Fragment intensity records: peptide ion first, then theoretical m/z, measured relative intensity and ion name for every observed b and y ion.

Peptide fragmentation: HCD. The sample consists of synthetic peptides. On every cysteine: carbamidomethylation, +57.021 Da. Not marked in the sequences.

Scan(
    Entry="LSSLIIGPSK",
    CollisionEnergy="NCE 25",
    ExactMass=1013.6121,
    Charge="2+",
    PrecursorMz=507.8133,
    x=[147.113, 201.123, 288.155, 307.697, 331.198, 388.219, 401.239, 407.755, 451.271, 501.303, 514.324, 614.387, 627.408, 684.429, 727.471, 814.503, 901.535],
    intensity=[2, 51, 7, 2, 9, 48, 15, 7, 2, 53, 16, 49, 6, 1, 19, 100, 53],
    annotation=["y1", "b2", "b3", "y6 2+", "y3", "y4", "b4", "y8 2+", "y9 2+", "y5", "b5", "y6", "b6", "b7", "y7", "y8", "y9"]
)

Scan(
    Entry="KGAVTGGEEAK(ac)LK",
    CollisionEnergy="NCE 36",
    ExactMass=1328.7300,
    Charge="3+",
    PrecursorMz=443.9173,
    x=[147.113, 186.124, 251.173, 257.161, 260.197, 356.229, 430.302, 457.277, 501.340, 514.298, 571.320, 630.382, 700.362, 759.425, 816.446, 829.405, 873.468],
    intensity=[45, 6, 2, 23, 88, 49, 76, 14, 100, 28, 50, 70, 32, 7, 8, 10, 9],
    annotation=["y1", "b2", "y4 2+", "b3", "y2", "b4", "y3", "b5", "y4", "b6", "b7", "y5", "b8", "y6", "y7", "b9", "y8"]
)

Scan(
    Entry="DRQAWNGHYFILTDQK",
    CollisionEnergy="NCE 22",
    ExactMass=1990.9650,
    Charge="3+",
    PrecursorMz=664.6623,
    x=[147.113, 275.171, 390.198, 483.220, 491.246, 564.752, 604.330, 638.286, 694.828, 717.414, 751.370, 771.353, 801.894, 828.375, 859.408, 864.483, 923.437, 1027.546],
    intensity=[5, 46, 3, 32, 4, 36, 9, 18, 18, 10, 10, 9, 8, 3, 100, 21, 12, 16],
    annotation=["y1", "y2", "y3", "b8 2+", "y4", "b9 2+", "y5", "b10 2+", "b11 2+", "y6", "b12 2+", "b6", "b13 2+", "b7", "b14 2+", "y7", "b15 2+", "y8"]
)

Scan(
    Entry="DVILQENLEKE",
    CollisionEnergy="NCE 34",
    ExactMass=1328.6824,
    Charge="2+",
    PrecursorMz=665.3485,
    x=[148.060, 215.103, 276.155, 328.187, 405.198, 441.271, 501.759, 518.282, 558.301, 569.329, 591.822, 607.835, 632.325, 698.372, 761.368, 889.426, 925.499, 1002.510, 1054.542, 1115.594],
    intensity=[71, 100, 54, 72, 16, 6, 4, 16, 4, 5, 20, 23, 17, 11, 26, 40, 4, 51, 5, 16],
    annotation=["y1", "b2", "y2", "b3", "y3", "b4", "y8 2+", "y4", "y9 2+", "b5", "b10 2+", "y10 2+", "y5", "b6", "y6", "y7", "b8", "y8", "b9", "y9"]
)

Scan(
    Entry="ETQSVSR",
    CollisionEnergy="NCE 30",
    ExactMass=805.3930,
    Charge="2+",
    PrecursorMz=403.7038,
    x=[175.119, 231.098, 262.151, 288.659, 339.182, 361.219, 448.251, 576.310, 677.358],
    intensity=[20, 3, 61, 1, 1, 28, 100, 44, 4],
    annotation=["y1", "b2", "y2", "y5 2+", "y6 2+", "y3", "y4", "y5", "y6"]
)

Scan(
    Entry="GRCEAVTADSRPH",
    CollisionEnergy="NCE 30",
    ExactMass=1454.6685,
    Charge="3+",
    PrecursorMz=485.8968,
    x=[156.077, 248.635, 252.105, 253.130, 287.624, 306.148, 337.158, 341.667, 387.682, 392.191, 409.231, 441.725, 496.263, 503.203, 574.240, 602.280, 611.290, 650.807, 673.309, 682.327, 774.356, 783.374, 882.443, 960.420],
    intensity=[7, 24, 4, 9, 26, 6, 6, 22, 21, 40, 3, 2, 54, 23, 100, 9, 80, 3, 64, 74, 14, 76, 4, 6],
    annotation=["y1", "y4 2+", "b4 2+", "y2", "b5 2+", "y5 2+", "b6 2+", "y6 2+", "b7 2+", "y7 2+", "y3", "y8 2+", "y4", "b4", "b5", "b11 2+", "y5", "b12 2+", "b6", "y6", "b7", "y7", "y8", "b9"]
)

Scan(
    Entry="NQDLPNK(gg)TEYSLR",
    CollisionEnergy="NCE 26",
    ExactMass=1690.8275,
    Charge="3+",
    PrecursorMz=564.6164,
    x=[175.119, 243.109, 269.653, 288.203, 358.136, 375.235, 384.698, 462.730, 471.220, 505.767, 538.298, 562.788, 568.273, 611.315, 667.341, 667.857, 682.315, 725.370, 768.389, 789.400, 1010.527, 1124.569, 1221.622],
    intensity=[3, 19, 1, 2, 16, 11, 1, 3, 11, 7, 37, 3, 1, 100, 29, 17, 3, 20, 32, 2, 3, 2, 3],
    annotation=["y1", "b2", "y4 2+", "y2", "b3", "y3", "y6 2+", "b7 2+", "b4", "y7 2+", "y4", "y8 2+", "b5", "y9 2+", "y5", "y10 2+", "b6", "y11 2+", "y6", "y12 2+", "y7", "y8", "y9"]
)

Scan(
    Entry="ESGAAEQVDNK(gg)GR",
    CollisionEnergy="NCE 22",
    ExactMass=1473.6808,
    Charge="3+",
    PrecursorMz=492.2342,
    x=[217.082, 232.140, 237.643, 294.664, 352.178, 401.712, 465.741, 474.278, 530.263, 565.781, 588.321, 601.300, 629.810, 673.326, 703.348, 802.417, 930.475],
    intensity=[3, 6, 1, 3, 12, 8, 17, 3, 39, 100, 6, 11, 30, 6, 15, 8, 2],
    annotation=["b2", "y2", "y3 2+", "y4 2+", "y5 2+", "y6 2+", "y7 2+", "y3", "y8 2+", "y9 2+", "y4", "y10 2+", "y11 2+", "y12 2+", "y5", "y6", "y7"]
)

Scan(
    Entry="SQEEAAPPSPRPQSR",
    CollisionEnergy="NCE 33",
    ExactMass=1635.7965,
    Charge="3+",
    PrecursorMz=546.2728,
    x=[175.119, 216.098, 345.140, 370.712, 462.754, 474.183, 487.262, 511.281, 546.799, 582.318, 646.839, 711.360, 1021.554],
    intensity=[3, 31, 7, 2, 5, 1, 4, 76, 37, 54, 50, 100, 1],
    annotation=["y1", "b2", "b3", "y6 2+", "y8 2+", "b4", "y4", "y9 2+", "y10 2+", "y11 2+", "y12 2+", "y13 2+", "y9"]
)